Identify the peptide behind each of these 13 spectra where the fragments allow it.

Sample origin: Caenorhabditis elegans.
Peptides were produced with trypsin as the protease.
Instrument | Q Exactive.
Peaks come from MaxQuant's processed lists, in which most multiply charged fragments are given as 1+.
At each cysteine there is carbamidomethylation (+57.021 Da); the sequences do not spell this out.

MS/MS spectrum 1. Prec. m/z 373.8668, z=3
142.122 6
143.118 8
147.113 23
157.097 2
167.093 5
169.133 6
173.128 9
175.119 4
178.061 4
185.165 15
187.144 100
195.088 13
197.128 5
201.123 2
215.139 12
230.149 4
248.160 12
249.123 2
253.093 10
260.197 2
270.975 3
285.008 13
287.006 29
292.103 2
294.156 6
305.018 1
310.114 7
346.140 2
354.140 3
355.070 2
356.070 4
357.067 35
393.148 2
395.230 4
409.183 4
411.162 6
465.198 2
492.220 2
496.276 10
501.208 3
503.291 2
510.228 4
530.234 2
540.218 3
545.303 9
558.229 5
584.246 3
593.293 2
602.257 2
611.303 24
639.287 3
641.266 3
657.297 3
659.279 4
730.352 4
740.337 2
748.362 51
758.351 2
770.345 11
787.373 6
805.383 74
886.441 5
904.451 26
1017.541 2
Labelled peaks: none made
Sequence: none found
Neutral mass: 1118.579 Da

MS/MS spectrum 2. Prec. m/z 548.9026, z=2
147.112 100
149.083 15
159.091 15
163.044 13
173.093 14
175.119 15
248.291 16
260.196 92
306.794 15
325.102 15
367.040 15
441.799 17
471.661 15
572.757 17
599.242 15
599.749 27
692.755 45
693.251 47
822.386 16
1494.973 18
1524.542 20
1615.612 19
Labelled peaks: none made
Sequence: no reliable match
Neutral mass: 1095.791 Da

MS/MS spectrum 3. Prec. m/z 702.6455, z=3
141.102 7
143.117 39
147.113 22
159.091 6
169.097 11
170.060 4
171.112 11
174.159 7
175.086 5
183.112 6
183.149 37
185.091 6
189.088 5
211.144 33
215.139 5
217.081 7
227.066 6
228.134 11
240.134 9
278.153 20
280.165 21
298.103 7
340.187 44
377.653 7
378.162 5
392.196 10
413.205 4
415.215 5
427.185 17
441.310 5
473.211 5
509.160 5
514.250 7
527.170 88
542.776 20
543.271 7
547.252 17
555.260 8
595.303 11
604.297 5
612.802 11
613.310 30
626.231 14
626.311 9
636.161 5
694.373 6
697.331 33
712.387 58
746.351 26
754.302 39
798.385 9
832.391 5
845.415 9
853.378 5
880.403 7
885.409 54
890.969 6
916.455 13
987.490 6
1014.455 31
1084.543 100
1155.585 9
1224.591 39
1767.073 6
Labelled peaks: none made
Sequence: unidentified
Neutral mass: 2104.915 Da

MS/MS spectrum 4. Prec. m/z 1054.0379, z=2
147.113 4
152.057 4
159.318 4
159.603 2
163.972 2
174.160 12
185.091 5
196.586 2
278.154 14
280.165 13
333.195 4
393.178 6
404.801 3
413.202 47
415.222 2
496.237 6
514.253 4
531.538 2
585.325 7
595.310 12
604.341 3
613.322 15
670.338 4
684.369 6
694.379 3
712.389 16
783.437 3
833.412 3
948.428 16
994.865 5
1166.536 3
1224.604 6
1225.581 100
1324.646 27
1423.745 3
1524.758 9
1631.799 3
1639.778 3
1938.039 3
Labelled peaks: none made
Sequence: no confident match
Neutral mass: 2106.061 Da

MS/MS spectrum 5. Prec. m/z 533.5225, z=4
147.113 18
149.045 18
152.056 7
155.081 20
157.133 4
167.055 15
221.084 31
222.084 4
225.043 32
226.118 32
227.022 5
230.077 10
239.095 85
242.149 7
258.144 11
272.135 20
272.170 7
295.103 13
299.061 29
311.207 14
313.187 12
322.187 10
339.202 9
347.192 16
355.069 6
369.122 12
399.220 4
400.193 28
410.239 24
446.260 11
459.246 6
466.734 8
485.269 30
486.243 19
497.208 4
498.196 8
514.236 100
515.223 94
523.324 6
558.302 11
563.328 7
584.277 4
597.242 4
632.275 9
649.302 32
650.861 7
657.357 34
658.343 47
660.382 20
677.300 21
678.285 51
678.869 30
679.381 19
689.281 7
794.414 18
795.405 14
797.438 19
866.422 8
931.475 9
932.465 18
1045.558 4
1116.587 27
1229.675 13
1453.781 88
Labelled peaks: none made
Sequence: no reliable match
Neutral mass: 2130.061 Da

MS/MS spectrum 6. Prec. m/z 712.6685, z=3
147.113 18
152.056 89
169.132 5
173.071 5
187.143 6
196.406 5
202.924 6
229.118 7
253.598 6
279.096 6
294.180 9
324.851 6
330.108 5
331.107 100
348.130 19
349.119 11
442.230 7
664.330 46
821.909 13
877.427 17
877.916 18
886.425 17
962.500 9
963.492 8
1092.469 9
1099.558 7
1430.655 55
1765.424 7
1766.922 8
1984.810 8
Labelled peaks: none made
Sequence: unassigned
Neutral mass: 2134.984 Da

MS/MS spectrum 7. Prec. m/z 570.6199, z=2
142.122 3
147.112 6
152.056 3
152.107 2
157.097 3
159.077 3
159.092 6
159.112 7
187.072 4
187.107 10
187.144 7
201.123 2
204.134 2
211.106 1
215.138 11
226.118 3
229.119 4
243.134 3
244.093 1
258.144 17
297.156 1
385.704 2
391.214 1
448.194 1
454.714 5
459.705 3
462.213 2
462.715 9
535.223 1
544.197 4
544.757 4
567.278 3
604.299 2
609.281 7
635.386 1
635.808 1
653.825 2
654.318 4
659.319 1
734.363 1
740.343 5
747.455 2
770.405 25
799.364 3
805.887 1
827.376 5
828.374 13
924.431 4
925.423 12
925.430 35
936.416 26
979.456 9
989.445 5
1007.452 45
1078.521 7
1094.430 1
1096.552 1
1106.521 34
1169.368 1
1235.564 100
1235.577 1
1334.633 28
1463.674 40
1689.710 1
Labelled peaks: none made
Sequence: not identified
Neutral mass: 1139.225 Da

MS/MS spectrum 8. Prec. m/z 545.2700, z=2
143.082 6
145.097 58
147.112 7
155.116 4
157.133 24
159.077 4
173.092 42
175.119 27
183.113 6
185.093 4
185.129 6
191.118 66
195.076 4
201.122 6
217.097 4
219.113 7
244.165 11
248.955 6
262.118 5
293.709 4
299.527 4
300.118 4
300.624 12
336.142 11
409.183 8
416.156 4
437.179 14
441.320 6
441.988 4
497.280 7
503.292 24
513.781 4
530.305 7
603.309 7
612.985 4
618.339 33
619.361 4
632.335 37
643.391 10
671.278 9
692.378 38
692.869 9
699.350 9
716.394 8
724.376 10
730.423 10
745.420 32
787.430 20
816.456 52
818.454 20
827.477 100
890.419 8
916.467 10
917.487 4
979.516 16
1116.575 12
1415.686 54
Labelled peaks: none made
Sequence: unknown
Neutral mass: 1088.525 Da

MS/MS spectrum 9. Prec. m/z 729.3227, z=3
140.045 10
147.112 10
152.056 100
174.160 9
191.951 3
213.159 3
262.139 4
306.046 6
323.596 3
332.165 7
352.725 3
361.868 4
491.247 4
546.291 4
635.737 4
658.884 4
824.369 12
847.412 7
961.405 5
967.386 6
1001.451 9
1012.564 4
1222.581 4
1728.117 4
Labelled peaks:
147.112	y1 +K
262.139	y2 +D
546.291	y5 +GNL
847.412	y8 +DSV
332.165	b3 +MSI
Sequence: MSIETTSNSVECDSVGNLDK (confidence 0.90)
Modifications: only the fixed ones
Neutral mass: 2184.946 Da

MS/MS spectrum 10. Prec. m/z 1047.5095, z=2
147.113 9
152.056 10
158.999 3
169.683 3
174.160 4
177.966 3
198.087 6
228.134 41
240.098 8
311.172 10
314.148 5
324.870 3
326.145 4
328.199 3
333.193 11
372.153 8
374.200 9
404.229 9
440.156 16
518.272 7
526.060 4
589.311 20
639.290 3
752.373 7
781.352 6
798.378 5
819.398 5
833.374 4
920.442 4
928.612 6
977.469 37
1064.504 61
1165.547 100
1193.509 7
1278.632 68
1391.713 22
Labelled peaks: none made
Sequence: no confident match
Neutral mass: 2093.004 Da

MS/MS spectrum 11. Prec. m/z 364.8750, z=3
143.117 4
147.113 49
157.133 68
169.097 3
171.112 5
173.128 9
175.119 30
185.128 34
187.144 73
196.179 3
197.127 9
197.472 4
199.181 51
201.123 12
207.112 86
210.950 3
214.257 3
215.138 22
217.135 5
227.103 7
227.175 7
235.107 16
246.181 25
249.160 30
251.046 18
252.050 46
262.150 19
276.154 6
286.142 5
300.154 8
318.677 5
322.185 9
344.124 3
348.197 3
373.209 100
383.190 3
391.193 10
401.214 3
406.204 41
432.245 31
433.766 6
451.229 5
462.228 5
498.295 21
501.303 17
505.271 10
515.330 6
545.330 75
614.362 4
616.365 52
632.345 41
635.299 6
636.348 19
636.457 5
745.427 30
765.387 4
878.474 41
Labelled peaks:
147.113	y1 +K
276.154	y2 +E
373.209	y3 +P
501.303	y4 +K
632.345	y5 +M
745.427	y6 +I
235.107	b2 +AY
348.197	b3 +L
207.112	a2
Sequence: AYLIMKPEK (confidence 0.95)
Modifications: none
Neutral mass: 1091.603 Da

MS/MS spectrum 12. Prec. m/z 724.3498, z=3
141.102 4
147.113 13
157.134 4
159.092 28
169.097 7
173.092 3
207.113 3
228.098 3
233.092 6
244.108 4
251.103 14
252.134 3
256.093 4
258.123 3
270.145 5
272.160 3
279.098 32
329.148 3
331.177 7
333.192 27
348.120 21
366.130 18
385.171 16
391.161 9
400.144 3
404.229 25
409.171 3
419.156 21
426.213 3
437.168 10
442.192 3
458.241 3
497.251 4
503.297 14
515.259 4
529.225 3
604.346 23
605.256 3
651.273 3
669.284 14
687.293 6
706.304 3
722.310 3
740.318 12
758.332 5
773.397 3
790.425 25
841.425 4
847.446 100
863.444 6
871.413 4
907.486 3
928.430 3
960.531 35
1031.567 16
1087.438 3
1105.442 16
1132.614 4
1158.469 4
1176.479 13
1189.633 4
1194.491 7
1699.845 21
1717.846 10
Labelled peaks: none made
Sequence: unassigned
Neutral mass: 2170.028 Da

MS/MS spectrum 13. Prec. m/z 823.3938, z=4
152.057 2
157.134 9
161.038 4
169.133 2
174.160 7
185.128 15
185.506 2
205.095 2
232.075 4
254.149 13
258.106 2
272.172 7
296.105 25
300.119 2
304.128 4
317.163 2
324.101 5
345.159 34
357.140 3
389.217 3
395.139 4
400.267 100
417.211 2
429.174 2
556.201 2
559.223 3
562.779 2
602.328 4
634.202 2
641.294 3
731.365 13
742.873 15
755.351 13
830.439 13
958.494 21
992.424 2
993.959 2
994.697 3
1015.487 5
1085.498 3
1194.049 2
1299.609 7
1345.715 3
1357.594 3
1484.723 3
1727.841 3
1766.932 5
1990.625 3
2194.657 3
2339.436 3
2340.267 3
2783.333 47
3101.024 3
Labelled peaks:
400.267	y3 +PRK
602.328	y5 +SD
731.365	y6 +E
830.439	y7 +V
958.494	y8 +Q
1484.723	y14
742.873	y14²⁺
2783.333	y27
185.128	b2 +IA
345.159	b3 +C
157.134	a2
317.163	a3
205.095	internal FG
232.075	internal AC
254.149	internal PVG
296.105	internal CY-CO
300.119	internal PSD
324.101	internal CY
357.140	internal GPSD
395.139	internal ACY
417.211	internal YPVG
Sequence: IACYPVGSYHNPSFGGVGPSDAVQVESDPRK (confidence 0.90)
Modifications: only the fixed ones
Neutral mass: 3289.546 Da